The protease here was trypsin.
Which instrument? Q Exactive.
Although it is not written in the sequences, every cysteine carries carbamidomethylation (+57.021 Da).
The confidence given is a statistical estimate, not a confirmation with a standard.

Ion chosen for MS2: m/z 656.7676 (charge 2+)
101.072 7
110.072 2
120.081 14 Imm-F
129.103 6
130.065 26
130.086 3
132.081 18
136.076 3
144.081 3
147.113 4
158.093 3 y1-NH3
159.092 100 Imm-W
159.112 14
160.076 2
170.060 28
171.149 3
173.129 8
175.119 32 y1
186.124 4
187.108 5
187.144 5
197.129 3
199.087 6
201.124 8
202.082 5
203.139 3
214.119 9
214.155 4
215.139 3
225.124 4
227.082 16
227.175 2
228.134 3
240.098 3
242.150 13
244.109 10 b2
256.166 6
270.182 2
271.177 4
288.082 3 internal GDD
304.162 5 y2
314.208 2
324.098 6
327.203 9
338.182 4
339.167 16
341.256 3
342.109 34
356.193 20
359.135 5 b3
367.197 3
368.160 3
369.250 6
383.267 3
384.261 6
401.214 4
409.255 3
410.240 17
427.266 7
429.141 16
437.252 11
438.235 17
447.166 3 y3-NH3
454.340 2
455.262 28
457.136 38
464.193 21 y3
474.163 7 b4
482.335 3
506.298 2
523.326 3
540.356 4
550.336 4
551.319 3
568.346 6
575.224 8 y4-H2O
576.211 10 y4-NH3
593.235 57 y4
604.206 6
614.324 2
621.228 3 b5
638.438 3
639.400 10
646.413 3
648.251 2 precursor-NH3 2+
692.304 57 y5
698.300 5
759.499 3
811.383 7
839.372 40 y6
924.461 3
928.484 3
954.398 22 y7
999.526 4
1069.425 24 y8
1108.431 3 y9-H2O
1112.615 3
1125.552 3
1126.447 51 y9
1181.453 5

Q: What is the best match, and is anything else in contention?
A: WGDDFVECER (99%)

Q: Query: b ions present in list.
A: b2, b3, b4 and b5.

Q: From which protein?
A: 3-phosphoshikimate 1-carboxyvinyltransferase (aroA, Q7N6D5), residues 289 to 298.

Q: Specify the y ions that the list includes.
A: y1, y2, y3, y4, y5, y6, y7, y8 and y9.